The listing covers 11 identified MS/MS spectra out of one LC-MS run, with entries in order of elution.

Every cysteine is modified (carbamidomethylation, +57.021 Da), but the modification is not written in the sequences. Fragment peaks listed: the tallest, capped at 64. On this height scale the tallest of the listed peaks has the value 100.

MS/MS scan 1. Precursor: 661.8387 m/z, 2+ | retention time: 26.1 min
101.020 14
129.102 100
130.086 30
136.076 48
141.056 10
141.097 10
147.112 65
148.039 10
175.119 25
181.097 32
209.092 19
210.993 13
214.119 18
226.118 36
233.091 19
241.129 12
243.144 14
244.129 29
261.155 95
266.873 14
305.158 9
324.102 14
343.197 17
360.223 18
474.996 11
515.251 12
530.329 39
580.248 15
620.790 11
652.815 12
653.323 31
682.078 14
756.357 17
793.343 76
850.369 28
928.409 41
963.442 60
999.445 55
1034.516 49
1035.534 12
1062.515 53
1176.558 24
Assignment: TRQEYN[Deamidated]GLVNK
Reliability: very high
Modifications: deamidation on N6; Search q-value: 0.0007; Source protein: Protein translocase subunit SecA (Mp_5g09750, A0AAF6BGP6); Location: 120-130
Peak identities:
mz,ion
129.102,y1-H2O
130.086,y1-NH3
136.076,imm(Y)
147.112,y1
214.119,int. VN
241.129,b2-NH3
243.144,y2-H2O
244.129,y2-NH3
261.155,y2
343.197,y3-NH3
360.223,y3
515.251,b4
530.329,y5
653.323,precursor-NH3++
793.343,b6
850.369,b7
963.442,b8
1034.516,a9
1062.515,b9
1176.558,b10

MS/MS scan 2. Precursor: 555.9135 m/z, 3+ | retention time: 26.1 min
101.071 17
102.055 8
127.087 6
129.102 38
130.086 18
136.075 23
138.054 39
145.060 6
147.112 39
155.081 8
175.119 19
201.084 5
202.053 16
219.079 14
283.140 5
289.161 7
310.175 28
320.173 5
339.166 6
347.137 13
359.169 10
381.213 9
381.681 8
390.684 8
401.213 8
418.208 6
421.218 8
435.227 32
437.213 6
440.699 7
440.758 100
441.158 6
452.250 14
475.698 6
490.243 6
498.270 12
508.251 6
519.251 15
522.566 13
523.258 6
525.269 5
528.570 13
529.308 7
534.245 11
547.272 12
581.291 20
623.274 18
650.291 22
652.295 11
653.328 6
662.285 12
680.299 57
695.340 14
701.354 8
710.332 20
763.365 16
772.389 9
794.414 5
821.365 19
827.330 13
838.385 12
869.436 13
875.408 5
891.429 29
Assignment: RYTSN[Deamidated]GM[Oxidation]QEEAAYK selected as M+1
Reliability: high
Modifications: deamidation on N5 and oxidation on M7
Peak identities:
mz,ion
101.071,imm(Q)
102.055,imm(E)
129.102,y1-H2O
130.086,y1-NH3
136.075,imm(Y)
147.112,y1
310.175,y2
320.173,b2
381.213,y3
421.218,b3
435.227,y4-NH3
452.250,y4
490.243,b4-H2O
508.251,b4
534.245,precursor-CH4SO+++
581.291,y5
623.274,b5
662.285,b6-H2O
680.299,b6
710.332,y6
821.365,y7-NH3
827.330,b7
838.385,y7

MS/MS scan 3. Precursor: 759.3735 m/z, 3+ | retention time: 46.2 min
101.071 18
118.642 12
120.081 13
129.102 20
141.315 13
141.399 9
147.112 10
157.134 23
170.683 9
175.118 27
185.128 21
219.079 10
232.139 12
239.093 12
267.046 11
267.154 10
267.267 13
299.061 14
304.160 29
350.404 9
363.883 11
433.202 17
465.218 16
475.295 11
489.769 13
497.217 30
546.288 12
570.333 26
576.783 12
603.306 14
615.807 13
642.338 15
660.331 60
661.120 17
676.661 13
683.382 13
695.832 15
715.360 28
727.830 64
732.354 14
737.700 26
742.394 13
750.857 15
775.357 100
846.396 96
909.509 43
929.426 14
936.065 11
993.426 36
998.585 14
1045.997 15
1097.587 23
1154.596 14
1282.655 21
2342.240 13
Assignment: LAQTRPLESTGQM[Oxidation]AN[Deamidated]GGLEER selected as M+1
Reliability: high
Modifications: oxidation on M13 and deamidation on N15
Peak identities:
mz,ion
101.071,imm(Q)
157.134,a2
175.118,y1
185.128,b2
219.079,int. M[Oxidation]A
304.160,y2
433.202,y3
465.218,y9-CH4SO++
489.769,b9-H2O++
497.217,y9++
546.288,y4
570.333,b5
603.306,y5
660.331,y6
715.360,b13++
737.700,precursor-CH4SO+++
775.357,y7
846.396,y8
909.509,b8
929.426,y9-CH4SO
993.426,y9
1045.997,y19++
1097.587,b10
1154.596,b11
1282.655,b12

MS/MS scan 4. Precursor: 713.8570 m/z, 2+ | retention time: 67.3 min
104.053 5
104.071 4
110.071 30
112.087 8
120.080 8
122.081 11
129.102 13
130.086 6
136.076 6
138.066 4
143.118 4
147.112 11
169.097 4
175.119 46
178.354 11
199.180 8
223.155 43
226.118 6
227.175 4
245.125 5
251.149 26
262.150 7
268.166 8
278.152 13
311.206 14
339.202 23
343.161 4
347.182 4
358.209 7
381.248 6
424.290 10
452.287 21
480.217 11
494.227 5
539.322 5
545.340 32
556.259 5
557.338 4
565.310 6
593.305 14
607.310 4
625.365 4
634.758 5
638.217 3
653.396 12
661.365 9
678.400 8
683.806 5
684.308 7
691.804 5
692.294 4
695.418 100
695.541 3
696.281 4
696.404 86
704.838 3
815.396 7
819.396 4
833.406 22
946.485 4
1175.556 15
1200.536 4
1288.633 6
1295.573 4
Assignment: HINDIPELTDMK selected as M+1
Reliability: very high
Modifications: none; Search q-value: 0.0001
Peak identities:
mz,ion
104.053,imm(M)
110.071,imm(H)
129.102,y1-H2O
130.086,y1-NH3
147.112,y1
223.155,a2
251.149,b2
278.152,y2
343.161,int. IND
347.182,b3-H2O
480.217,b4
494.227,y4
556.259,int. PELTD
565.310,a5
593.305,b5
607.310,y5
704.838,precursor-NH3++
815.396,y7-H2O
819.396,b7
833.406,y7
946.485,y8
1175.556,y10
1288.633,y11

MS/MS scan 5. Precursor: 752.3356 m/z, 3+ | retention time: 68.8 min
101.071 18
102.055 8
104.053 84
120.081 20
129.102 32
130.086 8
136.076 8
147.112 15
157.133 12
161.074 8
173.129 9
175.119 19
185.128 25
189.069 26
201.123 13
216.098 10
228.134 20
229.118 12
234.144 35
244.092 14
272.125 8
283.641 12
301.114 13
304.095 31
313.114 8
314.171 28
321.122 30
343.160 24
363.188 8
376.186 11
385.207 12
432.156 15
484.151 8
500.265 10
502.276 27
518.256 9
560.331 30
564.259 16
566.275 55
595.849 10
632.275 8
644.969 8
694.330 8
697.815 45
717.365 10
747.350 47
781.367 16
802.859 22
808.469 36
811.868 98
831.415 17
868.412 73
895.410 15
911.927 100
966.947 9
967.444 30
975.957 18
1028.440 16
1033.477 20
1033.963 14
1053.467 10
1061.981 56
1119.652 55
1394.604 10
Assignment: MGDQSIEVTEEMRDAAQESK selected as M+1
Reliability: very high
Modifications: none; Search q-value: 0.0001
Peak identities:
mz,ion
101.071,imm(Q)
102.055,imm(E)
104.053,imm(M)
129.102,y1-H2O
130.086,y1-NH3
147.112,y1
161.074,a2
173.129,int. SI-CO
189.069,b2
201.123,int. SI
216.098,int. QS
229.118,int. EV
234.144,y2
244.092,int. DQ
301.114,int. GDQ
304.095,b3
363.188,y3
432.156,b4
632.275,b6
697.815,y12++
747.350,y13++
802.859,y14-H2O++
811.868,y14++
868.412,y15++
911.927,y16++
966.947,y17-H2O++
967.444,y17-NH3++
975.957,y17++
1033.477,y18++
1053.467,y19-NH3++
1061.981,y19++

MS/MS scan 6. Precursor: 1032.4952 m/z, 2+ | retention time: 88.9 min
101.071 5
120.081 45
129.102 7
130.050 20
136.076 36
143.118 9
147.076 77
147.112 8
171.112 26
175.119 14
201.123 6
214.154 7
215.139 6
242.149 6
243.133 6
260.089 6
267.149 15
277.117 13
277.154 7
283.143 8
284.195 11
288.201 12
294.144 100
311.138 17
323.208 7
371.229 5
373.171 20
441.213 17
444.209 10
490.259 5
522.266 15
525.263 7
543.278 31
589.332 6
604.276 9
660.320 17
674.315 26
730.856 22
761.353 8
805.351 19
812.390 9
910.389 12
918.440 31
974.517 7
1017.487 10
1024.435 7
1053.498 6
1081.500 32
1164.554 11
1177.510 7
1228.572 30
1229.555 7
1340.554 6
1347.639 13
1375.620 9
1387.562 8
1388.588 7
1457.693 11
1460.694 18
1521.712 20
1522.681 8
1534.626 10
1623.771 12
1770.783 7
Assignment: VALSGDPPKDM[Oxidation]GYLYFFQ
Reliability: high
Modifications: oxidation on M11; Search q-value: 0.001; Source protein: Ubiquitin carboxyl-terminal hydrolase (AXG93_2381s1230, A0A176VP45); Location: 795-812
Peak identities:
mz,ion
101.071,imm(Q)
120.081,imm(F)
130.050,y1-NH3
136.076,imm(Y)
143.118,a2
147.076,y1
171.112,b2
201.123,int. LS
260.089,int. SGD
277.117,y2-NH3
277.154,int. YL
283.143,int. YF-CO
284.195,b3
294.144,y2
311.138,int. YF
323.208,int. PPK
371.229,b4
373.171,int. LSGD
441.213,y3
525.263,b6-H2O
543.278,b6
604.276,y4
674.315,b13++
730.856,b14++
761.353,y12++
812.390,b15++
1347.639,b13
1460.694,b14
1521.712,y12
1623.771,b15

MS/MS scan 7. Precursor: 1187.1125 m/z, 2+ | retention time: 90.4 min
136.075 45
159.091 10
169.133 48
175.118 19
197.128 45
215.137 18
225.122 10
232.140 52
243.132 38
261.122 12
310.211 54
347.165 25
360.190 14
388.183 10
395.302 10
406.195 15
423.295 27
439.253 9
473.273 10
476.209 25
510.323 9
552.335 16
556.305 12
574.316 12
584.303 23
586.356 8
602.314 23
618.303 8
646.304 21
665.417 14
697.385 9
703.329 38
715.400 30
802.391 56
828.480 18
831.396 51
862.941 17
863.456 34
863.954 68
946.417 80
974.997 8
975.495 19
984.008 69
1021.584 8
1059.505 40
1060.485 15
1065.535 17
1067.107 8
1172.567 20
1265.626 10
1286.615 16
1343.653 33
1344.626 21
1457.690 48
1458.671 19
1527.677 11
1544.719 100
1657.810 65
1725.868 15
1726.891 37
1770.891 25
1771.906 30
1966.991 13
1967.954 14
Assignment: ELYPVLLSNGNLIDQGGLEDGR selected as M+1
Reliability: very high
Modifications: none; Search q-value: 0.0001; Source protein: Peptidase M1 leukotriene A4 hydrolase/aminopeptidase C-terminal domain-containing protein (AXG93_3102s1340, A0A176W8A8); Location: 326-347
Peak identities:
mz,ion
136.075,imm(Y)
169.133,int. PV-CO
175.118,y1
197.128,int. PV
215.137,a2
225.122,b2-H2O
232.140,y2
243.132,b2
261.122,int. YP
310.211,int. PVL
347.165,y3
360.190,int. YPV
388.183,b3-H2O
406.195,b3
423.295,int. PVLL
473.273,int. LYPV
476.209,y4
510.323,int. PVLLS
574.316,a5
584.303,b5-H2O
602.314,b5
646.304,y6
697.385,b6-H2O
703.329,y7
715.400,b6
828.480,b7
831.396,y8
946.417,y9
974.997,y19-H2O++
975.495,y19-NH3++
984.008,y19++
1059.505,y10
1065.535,y20++
1286.615,y12
1343.653,y13
1457.690,y14
1527.677,y15-NH3
1544.719,y15
1657.810,y16
1726.891,b16
1770.891,y17
1771.906,y17 isotope
1966.991,y19

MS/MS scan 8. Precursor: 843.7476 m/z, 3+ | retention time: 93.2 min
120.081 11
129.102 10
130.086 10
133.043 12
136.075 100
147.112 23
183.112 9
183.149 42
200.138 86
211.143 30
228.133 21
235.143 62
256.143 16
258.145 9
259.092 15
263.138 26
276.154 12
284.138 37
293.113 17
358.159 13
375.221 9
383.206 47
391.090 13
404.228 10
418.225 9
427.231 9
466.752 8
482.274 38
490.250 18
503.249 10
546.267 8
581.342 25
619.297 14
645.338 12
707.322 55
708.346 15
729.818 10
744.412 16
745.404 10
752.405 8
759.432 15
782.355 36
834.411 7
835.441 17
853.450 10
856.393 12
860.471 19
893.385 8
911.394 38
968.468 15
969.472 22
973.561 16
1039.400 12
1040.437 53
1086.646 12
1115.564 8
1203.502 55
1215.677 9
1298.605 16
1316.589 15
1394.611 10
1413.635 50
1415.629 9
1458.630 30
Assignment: YVPWVVVNGTPLYEEYEDVEK selected as M+1
Reliability: high
Modifications: none; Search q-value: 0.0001; Source protein: Gamma-interferon-inducible lysosomal thiol reductase (AXG93_4139s1100, A0A176VQE1); Location: 176-196
Peak identities:
mz,ion
129.102,y1-H2O
130.086,y1-NH3
136.075,imm(Y)
147.112,y1
183.149,int. PL-CO
211.143,int. PL
235.143,a2
256.143,int. PW-CO
258.145,y2-H2O
259.092,int. EE
263.138,b2
276.154,y2
284.138,int. PW
293.113,int. YE
375.221,y3
383.206,int. VPW
482.274,int. VPWV
490.250,y4
503.249,int. PLYE
546.267,b4
581.342,int. PWVVV
619.297,y5
645.338,b5
707.322,y11++
744.412,b6
782.355,y6
893.385,y7-H2O
911.394,y7
1040.437,y8
1203.502,y9
1316.589,y10
1413.635,y11

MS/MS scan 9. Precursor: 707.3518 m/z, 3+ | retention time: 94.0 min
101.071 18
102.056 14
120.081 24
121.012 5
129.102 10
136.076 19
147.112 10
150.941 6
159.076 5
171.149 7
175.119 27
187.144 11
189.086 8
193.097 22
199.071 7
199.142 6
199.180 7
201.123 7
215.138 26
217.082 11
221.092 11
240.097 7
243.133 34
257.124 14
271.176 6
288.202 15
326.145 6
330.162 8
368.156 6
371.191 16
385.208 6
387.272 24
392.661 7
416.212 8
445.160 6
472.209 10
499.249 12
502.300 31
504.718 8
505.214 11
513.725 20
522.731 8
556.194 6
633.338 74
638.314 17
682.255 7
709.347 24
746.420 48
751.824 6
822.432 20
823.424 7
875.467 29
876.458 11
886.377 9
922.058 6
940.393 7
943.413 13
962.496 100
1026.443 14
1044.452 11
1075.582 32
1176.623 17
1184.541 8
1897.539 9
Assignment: IEQQSDNQTLSEIMDVLR selected as M+1
Reliability: very high
Modifications: none; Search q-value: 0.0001
Peak identities:
mz,ion
101.071,imm(Q)
102.056,imm(E)
175.119,y1
189.086,int. SE-CO
199.071,int. SE-H2O
201.123,int. LS
215.138,a2
217.082,int. SE
243.133,b2
257.124,int. QQ
271.176,y2-NH3
288.202,y2
371.191,b3
387.272,y3
499.249,b4
502.300,y4
633.338,y5
746.420,y6
875.467,y7
943.413,b8
962.496,y8
1026.443,b9-H2O
1044.452,b9
1075.582,y9
1176.623,y10

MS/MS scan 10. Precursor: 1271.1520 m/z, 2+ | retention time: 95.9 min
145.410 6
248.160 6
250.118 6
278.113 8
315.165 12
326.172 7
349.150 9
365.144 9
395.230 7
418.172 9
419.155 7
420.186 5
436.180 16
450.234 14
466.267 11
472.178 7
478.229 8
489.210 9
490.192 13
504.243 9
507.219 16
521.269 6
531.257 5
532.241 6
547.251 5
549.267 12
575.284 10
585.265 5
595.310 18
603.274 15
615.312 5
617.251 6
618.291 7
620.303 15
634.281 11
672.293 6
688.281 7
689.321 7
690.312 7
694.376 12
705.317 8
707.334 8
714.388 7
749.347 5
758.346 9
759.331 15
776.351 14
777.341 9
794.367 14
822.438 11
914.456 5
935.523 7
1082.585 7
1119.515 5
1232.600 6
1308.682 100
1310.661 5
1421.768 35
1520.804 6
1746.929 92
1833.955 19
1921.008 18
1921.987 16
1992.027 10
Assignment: LSNYAASSPEVLPEFLQVEAFTK selected as M+1
Reliability: very high
Modifications: none; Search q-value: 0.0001
Peak identities:
mz,ion
248.160,y2
250.118,int. NY-CO
278.113,int. NY
315.165,b3
326.172,int. PEV
349.150,int. NYA
365.144,int. SNY
395.230,y3
420.186,int. NYAA
436.180,int. SNYA
450.234,a4
466.267,y4
478.229,b4
521.269,a5
531.257,b5-H2O
532.241,b5-NH3
549.267,b5
595.310,y5
603.274,b6-NH3
615.312,int. PEFLQ
620.303,b6
689.321,b7-H2O
690.312,b7-NH3
694.376,y6
707.334,b7
776.351,b8-H2O
777.341,b8-NH3
794.367,b8
822.438,y7
935.523,y8
1082.585,y9
1232.600,b12
1308.682,y11
1421.768,y12
1746.929,y15
1833.955,y16
1921.008,y17
1992.027,y18

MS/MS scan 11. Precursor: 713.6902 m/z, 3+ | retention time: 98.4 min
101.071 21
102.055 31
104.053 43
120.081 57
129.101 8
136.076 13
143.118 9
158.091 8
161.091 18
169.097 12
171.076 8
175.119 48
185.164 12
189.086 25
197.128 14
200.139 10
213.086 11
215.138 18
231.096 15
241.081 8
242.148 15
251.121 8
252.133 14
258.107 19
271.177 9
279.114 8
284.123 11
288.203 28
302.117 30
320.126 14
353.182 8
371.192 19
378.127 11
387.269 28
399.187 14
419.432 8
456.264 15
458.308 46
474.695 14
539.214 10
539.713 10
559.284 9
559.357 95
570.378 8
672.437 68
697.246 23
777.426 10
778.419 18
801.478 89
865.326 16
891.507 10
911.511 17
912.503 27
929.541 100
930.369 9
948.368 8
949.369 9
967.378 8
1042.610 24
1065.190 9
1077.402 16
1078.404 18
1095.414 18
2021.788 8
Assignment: TSMFDDPATEIQELTAVIR selected as M+2
Reliability: very high
Modifications: none; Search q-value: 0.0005
Peak identities:
mz,ion
101.071,imm(Q)
102.055,imm(E)
104.053,imm(M)
120.081,imm(F)
158.091,y1-NH3
161.091,a2
169.097,int. PA
171.076,b2-H2O
175.119,y1
189.086,b2
197.128,int. LT-H2O
213.086,int. DP
215.138,int. LT
231.096,int. TE
242.148,int. IQ
251.121,int. MF-CO
258.107,int. QE
271.177,y2-NH3
279.114,int. MF
284.123,int. DPA
288.203,y2
302.117,b3-H2O
320.126,b3
353.182,int. EIQ-H2O
371.192,int. EIQ
378.127,int. FDD
387.269,y3
399.187,int. PATE
456.264,y8-H2O++
458.308,y4
559.357,y5
672.437,y6
697.246,b6
778.419,y14++
801.478,y7
865.326,b8
911.511,y8-H2O
912.503,y8-NH3
929.541,y8
948.368,b9-H2O
949.369,b9-H2O isotope
1042.610,y9
1077.402,b10-H2O
1078.404,b10-H2O isotope
1095.414,b10

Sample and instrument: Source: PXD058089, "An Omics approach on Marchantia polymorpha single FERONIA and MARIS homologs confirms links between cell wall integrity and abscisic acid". Sample organism: Marchantia polymorpha. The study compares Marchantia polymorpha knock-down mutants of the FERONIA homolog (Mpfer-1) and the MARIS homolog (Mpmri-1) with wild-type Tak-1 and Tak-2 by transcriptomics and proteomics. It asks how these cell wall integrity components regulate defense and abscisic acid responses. Recorded for this sample: run type: fraction series; material: thallus with rhizoids; pooled conditions: Tak-1, Tak-2, Mpfer-1, Mpmri-1; extract: strong cation exchange fractionation; fraction: SCX fraction 7. Cleaved with trypsin. How were the spectra acquired? On Q Exactive Plus, using HCD.